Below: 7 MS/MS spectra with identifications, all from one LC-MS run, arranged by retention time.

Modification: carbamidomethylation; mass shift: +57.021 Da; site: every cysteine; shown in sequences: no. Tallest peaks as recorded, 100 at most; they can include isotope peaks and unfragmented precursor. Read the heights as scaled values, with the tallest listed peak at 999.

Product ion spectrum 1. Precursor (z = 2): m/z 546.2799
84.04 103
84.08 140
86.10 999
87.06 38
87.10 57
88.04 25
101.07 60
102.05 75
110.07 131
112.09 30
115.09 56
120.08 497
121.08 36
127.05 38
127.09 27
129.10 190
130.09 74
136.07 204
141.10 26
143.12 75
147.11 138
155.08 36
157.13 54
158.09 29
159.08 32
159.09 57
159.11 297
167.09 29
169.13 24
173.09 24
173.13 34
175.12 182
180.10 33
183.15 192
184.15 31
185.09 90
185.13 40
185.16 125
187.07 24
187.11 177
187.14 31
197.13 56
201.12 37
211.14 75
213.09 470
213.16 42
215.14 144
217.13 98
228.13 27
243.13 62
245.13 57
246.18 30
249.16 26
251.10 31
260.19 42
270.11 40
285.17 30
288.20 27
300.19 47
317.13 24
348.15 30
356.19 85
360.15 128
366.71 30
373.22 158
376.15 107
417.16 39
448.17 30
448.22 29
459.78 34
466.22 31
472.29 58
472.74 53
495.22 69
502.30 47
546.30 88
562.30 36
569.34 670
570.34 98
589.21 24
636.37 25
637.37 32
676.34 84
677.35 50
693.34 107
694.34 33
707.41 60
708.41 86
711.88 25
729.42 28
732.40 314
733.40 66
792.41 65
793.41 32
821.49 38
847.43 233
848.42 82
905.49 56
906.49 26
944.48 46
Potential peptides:
#1 FPDYPVPTR: almost certain
Elemental formula: C52H74N12O14
Matched intensity: 36%
Annotation: Imm-D at 88.04, Imm-R-NH3 at 112.09, Imm-F at 120.08, Imm-F iso1 at 121.08, Imm-Y at 136.07, y1-NH3+ at 158.09, y1+ at 175.12, a2+ at 217.13, y4-NH3++ at 228.13, b2+ at 245.13, y5++ at 285.17, y3-NH3+ at 356.19, b3+ at 360.15, y6++ at 366.71, y3+ at 373.22, PDY internal at 376.15, y4+ at 472.29, y8++ at 472.74, y5+ at 569.34, y5+ iso1 at 570.34, y6+ at 732.40, y6+ iso1 at 733.40, y7+ at 847.43, y7+ iso1 at 848.42, y8+ at 944.48

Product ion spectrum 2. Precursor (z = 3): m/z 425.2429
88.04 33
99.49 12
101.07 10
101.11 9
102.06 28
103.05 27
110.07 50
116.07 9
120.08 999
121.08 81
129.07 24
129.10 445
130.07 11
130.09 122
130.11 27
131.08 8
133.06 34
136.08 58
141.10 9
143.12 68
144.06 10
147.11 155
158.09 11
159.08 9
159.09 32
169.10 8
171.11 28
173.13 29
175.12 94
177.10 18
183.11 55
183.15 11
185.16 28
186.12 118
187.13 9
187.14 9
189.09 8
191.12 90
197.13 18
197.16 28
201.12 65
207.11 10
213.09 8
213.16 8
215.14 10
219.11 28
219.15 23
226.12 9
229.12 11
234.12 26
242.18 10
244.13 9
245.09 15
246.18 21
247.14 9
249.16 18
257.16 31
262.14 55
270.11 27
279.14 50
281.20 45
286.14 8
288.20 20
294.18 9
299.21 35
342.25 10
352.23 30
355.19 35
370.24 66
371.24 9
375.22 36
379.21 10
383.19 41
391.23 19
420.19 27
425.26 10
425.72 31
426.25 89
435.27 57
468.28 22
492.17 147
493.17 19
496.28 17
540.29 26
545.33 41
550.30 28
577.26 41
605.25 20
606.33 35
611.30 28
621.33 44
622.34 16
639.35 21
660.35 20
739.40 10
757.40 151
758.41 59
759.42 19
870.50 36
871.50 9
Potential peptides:
#1 FAGKLPDGLLDK: almost certain
Elemental formula: C59H96N14O17
Matched intensity: 65%
Annotation: Imm-D at 88.04, AG-CO internal at 101.07, Imm-K at 101.11, Imm-F at 120.08, Imm-F iso1 at 121.08, AG internal at 129.07, y1-H2O+ at 129.10, y1-NH3+ at 130.09, y1-H2O+ iso1 at 130.11, GL-CO internal at 143.12, y1+ at 147.11, GL internal at 171.11, GK internal at 186.12, GK internal iso1 at 187.13, a2+ at 191.12, LD-CO internal at 201.12, PD internal at 213.09, b2+ at 219.11, LD internal at 229.12, KL internal at 242.18, y2-H2O+ at 244.13, AGK internal at 257.16, y2+ at 262.14, PDG internal at 270.11, DGL internal at 286.14, GKL internal at 299.21, AGKL internal at 370.24, AGKL internal iso1 at 371.24, y3+ at 375.22, y7++ at 379.21, LPDG internal at 383.19, PDGLL internal at 496.28, y5+ at 545.33, PDGLLD internal at 611.30, y6+ at 660.35, y7-H2O+ at 739.40, y7+ at 757.40, y7+ iso1 at 758.41, y7+ iso2 at 759.42, y8+ at 870.50, y8+ iso1 at 871.50

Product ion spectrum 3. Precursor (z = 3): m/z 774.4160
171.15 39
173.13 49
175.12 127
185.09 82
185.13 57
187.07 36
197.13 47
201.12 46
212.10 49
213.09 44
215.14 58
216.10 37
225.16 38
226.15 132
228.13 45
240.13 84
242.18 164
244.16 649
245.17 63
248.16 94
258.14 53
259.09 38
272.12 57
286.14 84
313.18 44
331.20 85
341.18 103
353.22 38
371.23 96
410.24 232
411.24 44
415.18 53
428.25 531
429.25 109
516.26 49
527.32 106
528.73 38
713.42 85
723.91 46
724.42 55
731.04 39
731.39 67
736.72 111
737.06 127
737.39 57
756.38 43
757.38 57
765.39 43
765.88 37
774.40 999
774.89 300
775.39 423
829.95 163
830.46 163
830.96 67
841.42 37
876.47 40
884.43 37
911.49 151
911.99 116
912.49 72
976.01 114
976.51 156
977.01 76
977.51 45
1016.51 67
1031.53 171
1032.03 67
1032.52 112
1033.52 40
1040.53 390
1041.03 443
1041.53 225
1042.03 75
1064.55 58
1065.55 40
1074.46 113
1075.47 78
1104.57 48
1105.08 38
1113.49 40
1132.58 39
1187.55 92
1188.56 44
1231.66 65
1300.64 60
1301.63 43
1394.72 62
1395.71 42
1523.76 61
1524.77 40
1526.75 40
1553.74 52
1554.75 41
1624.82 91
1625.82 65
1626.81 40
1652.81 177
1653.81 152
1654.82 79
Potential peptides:
#1 IKEEYPDRILSTYSVVPSPK: almost certain
Elemental formula: C106H169N25O33
Matched intensity: 57%
Annotation: LS-CO internal at 173.13, PS internal at 185.09, VP internal at 197.13, LS internal at 201.12, PD internal at 213.09, b2-NH3+ at 225.16, y2-H2O+ at 226.15, KE-H2O internal at 240.13, b2+ at 242.18, y2+ at 244.16, y2+ iso1 at 245.17, KE internal at 258.14, EE internal at 259.09, y3-H2O+ at 313.18, y3+ at 331.20, b3-H2O+ at 353.22, b3+ at 371.23, y4-H2O+ at 410.24, y4-H2O+ iso1 at 411.24, y4+ at 428.25, y4+ iso1 at 429.25, b8++ at 516.26, y5+ at 527.32, y7+ at 713.42, y13++ at 723.91, y13++ iso1 at 724.42, y19+++ at 736.72, y19+++ iso1 at 737.06, y19+++ iso2 at 737.39, y15++ at 829.95, y15++ iso1 at 830.46, y15++ iso2 at 830.96, y8+ at 876.47, y16++ at 911.49, y16++ iso1 at 911.99, y16++ iso2 at 912.49, y17++ at 976.01, y17++ iso1 at 976.51, y17++ iso2 at 977.01, y17++ iso3 at 977.51, b8+ at 1031.53, b8+ iso1 at 1032.52, y18++ at 1040.53, y18++ iso1 at 1041.03, y18++ iso2 at 1041.53, y18++ iso3 at 1042.03, y10+ at 1064.55, y10+ iso1 at 1065.55, y19++ at 1104.57, y19++ iso1 at 1105.08

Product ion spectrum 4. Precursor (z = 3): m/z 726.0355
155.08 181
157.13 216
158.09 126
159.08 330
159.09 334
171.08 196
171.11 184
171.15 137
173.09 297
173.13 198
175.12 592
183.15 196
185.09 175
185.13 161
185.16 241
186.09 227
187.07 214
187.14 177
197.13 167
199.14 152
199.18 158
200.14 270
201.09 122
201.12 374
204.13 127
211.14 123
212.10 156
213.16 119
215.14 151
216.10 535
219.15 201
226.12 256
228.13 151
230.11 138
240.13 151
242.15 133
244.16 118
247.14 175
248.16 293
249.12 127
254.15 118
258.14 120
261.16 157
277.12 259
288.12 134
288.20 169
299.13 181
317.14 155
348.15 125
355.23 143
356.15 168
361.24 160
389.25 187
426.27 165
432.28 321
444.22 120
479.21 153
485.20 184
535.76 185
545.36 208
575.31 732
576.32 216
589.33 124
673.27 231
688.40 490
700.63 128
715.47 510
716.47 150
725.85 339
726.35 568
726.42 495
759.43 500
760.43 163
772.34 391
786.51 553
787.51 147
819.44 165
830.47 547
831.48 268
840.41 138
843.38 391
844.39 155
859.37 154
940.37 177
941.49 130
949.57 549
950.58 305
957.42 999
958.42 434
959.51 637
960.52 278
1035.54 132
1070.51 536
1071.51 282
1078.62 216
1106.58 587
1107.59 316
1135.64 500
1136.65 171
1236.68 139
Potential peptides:
#1 KEGNDEVANIFEAALGENKK: almost certain
Elemental formula: C93H150N26O34
Matched intensity: 35%
Annotation: b2-H2O+ at 240.13, ALG internal at 242.15, b2+ at 258.14, FEA internal at 348.15, y3+ at 389.25, b9++ at 479.21, b10++ at 535.76, y5+ at 575.31, y5+ iso1 at 576.32, b6+ at 673.27, y6+ at 688.40, y7+ at 759.43, b7+ at 772.34, y8+ at 830.47, y8+ iso1 at 831.48, b8+ at 843.38, b9+ at 957.42, b9+ iso1 at 958.42, y9+ at 959.51, y9+ iso1 at 960.52, b10+ at 1070.51, b10+ iso1 at 1071.51, y10+ at 1106.58, y10+ iso1 at 1107.59

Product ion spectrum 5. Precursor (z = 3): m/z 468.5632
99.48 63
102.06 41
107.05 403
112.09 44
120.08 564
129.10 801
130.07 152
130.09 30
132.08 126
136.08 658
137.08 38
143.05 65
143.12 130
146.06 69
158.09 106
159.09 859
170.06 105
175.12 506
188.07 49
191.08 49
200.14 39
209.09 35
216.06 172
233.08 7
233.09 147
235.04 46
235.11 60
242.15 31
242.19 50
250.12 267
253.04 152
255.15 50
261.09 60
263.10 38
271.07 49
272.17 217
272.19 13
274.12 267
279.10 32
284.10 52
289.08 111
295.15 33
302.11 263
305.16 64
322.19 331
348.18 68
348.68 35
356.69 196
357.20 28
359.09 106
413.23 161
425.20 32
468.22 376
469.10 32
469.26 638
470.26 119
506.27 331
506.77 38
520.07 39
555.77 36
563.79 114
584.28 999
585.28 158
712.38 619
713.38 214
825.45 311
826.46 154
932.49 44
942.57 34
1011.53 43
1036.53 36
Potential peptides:
#1 NYDWLKDFFR: almost certain
Elemental formula: C68H90N16O17
Matched intensity: 58%
Annotation: Imm-R-NH3 at 112.09, Imm-F at 120.08, Imm-Y at 136.08, Imm-Y iso1 at 137.08, y1-NH3+ at 158.09, Imm-W at 159.09, y1+ at 175.12, DF-CO internal at 235.11, LK internal at 242.19, a2+ at 250.12, b2-NH3+ at 261.09, DF internal at 263.10, DW-CO internal at 274.12, YD internal at 279.10, FF internal at 295.15, DW internal at 302.11, y2-NH3+ at 305.16, y2+ at 322.19, y5-NH3++ at 348.18, y5-NH3++ iso1 at 348.68, y5++ at 356.69, y6++ at 413.23, y7++ at 506.27, y7++ iso1 at 506.77, y8++ at 563.79, y4+ at 584.28, y4+ iso1 at 585.28, y5+ at 712.38, y5+ iso1 at 713.38, y7+ at 1011.53

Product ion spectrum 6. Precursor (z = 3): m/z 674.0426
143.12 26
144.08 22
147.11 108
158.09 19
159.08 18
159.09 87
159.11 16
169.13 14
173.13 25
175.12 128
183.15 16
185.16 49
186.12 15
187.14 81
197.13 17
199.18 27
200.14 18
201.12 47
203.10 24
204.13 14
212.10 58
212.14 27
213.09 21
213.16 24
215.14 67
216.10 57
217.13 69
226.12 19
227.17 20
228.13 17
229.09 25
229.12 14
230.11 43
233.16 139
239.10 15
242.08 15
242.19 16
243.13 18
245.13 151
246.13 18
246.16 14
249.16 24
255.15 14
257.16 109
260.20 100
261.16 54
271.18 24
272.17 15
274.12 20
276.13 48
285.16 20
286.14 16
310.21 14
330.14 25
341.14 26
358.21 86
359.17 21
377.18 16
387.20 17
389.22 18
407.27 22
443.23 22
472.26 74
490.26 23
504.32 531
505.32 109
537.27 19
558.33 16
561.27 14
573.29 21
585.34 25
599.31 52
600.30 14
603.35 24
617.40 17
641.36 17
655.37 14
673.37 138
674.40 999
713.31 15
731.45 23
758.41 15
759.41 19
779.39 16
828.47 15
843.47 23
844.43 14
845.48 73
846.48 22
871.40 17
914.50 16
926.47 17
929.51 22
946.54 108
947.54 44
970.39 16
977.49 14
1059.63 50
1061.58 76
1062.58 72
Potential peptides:
#1 IFQTIDGSVLTNNIPFIK: almost certain
Elemental formula: C94H150N22O27
Matched intensity: 35%
Annotation: y1+ at 147.11, y3++ at 204.13, a2+ at 233.16, y2-H2O+ at 242.19, y2+ at 260.20, b2+ at 261.16, IDG internal at 286.14, TNN internal at 330.14, IPF internal at 358.21, FQT internal at 377.18, b3+ at 389.22, y3+ at 407.27, LTNN internal at 443.23, b4-H2O+ at 472.26, b4+ at 490.26, y4+ at 504.32, y4+ iso1 at 505.32, b5-H2O+ at 585.34, b5+ at 603.35, y5+ at 617.40, y6+ at 731.45, y7-NH3+ at 828.47, b8-H2O+ at 844.43, y7+ at 845.48, y7+ iso1 at 846.48, y8-NH3+ at 929.51, y8+ at 946.54, y8+ iso1 at 947.54, y9+ at 1059.63

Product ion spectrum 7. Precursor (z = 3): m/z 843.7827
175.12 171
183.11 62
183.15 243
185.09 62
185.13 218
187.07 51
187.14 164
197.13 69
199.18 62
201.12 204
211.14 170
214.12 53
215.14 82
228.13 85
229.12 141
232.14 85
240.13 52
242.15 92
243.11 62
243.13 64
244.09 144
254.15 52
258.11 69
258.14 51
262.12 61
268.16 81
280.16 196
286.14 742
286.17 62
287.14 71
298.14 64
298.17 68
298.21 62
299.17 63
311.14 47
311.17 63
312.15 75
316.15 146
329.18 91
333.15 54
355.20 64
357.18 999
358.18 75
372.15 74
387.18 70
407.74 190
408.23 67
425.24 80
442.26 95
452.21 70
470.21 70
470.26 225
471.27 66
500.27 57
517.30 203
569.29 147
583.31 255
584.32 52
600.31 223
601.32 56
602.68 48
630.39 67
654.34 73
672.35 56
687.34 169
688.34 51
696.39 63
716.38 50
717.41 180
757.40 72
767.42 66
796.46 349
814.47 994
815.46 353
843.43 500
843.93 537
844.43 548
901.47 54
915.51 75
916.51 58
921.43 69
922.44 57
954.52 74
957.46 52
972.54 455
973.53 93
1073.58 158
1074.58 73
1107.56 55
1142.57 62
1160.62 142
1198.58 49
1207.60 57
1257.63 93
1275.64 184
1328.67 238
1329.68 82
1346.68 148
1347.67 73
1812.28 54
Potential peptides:
#1 GDIAIIDSLATIADSTGTPSLGDVVK: almost certain
Elemental formula: C109H185N27O41
Matched intensity: 58%
Annotation: SL-H2O internal at 183.11, PS internal at 185.09, IA internal at 185.13, AD internal at 187.07, TI-CO internal at 187.14, TI-H2O internal at 197.13, SL internal at 201.12, TI internal at 215.14, DI internal at 229.12, a3+ at 258.14, PSL-H2O internal at 280.16, b3+ at 286.14, b3+ iso1 at 287.14, IDS-H2O internal at 298.14, PSL internal at 298.17, IDS internal at 316.15, a4+ at 329.18, PSLG internal at 355.20, b4+ at 357.18, b4+ iso1 at 358.18, DSLA internal at 387.18, y8++ at 407.74, y8++ iso1 at 408.23, y4-H2O+ at 442.26, b5+ at 470.26, b5+ iso1 at 471.27, y5-NH3+ at 500.27, y5+ at 517.30, PSLGDV internal at 569.29, y6+ at 630.39, y7+ at 717.41, y8-H2O+ at 796.46, y8+ at 814.47, y9+ at 915.51, y9+ iso1 at 916.51, y10-H2O+ at 954.52, y10+ at 972.54, y11+ at 1073.58, y11+ iso1 at 1074.58, y12+ at 1160.62, y13-H2O+ at 1257.63, y13+ at 1275.64, y14-H2O+ at 1328.67, y14-H2O+ iso1 at 1329.68, y14+ at 1346.68, y14+ iso1 at 1347.67

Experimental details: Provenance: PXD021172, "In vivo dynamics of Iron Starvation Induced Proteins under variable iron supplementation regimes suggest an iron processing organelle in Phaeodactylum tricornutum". The sample material stems from Phaeodactylum tricornutum. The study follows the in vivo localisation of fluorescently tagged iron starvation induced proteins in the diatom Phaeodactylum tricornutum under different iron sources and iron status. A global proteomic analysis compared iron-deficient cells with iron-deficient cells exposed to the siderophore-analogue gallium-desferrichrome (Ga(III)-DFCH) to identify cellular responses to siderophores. Digestion protease: trypsin. Which instrument? Q Exactive Plus.